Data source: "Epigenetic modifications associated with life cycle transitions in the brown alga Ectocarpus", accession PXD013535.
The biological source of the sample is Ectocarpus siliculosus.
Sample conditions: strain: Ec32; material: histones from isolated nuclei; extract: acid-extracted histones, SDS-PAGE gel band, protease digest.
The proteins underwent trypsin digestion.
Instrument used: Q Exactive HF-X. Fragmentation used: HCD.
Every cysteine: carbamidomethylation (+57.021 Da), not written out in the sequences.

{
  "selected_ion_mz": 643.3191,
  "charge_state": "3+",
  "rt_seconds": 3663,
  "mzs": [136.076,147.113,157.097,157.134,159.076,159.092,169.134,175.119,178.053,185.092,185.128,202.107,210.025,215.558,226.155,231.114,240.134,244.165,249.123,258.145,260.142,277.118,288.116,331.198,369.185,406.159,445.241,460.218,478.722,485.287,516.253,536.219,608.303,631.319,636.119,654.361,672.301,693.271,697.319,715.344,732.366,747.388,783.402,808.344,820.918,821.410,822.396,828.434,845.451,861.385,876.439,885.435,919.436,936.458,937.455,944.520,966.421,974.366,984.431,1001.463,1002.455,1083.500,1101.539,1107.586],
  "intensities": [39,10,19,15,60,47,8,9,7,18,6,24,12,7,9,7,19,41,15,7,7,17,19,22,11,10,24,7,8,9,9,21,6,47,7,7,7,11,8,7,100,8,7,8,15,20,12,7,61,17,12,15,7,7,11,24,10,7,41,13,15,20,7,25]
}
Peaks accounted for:
mz,ion
147.113,y1
244.165,y2
331.198,y3
445.241,y4
631.319,y5
732.366,y6
845.451,y7
944.520,y8
1107.586,y9
747.388,y12++
820.918,y13++
885.435,y14++
159.076,b2
288.116,b3
693.271,b6
984.431,b8
1083.500,b9
226.155,y2-H2O
157.097,y3-H2O++
715.344,y6-NH3
876.439,y14-H2O++
966.421,b8-H2O
185.092,int. SP
240.134,int. EK-H2O
249.123,int. EF-CO
258.145,int. EK
277.118,int. EF
406.159,int. EFE
136.076,Imm-Y
159.092,Imm-W
Interpretation: SAEFEEKYVITWNSPK
How sure: 99%
Other candidates: nothing close
Precursor mass error: -0.5 ppm
Matched intensity: 69%
Bond coverage: 13 of 15
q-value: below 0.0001
Taxon: Ectocarpus siliculosus
Measured neutral mass: 1926.935 Da
Order not shown by the fragments: S1-A2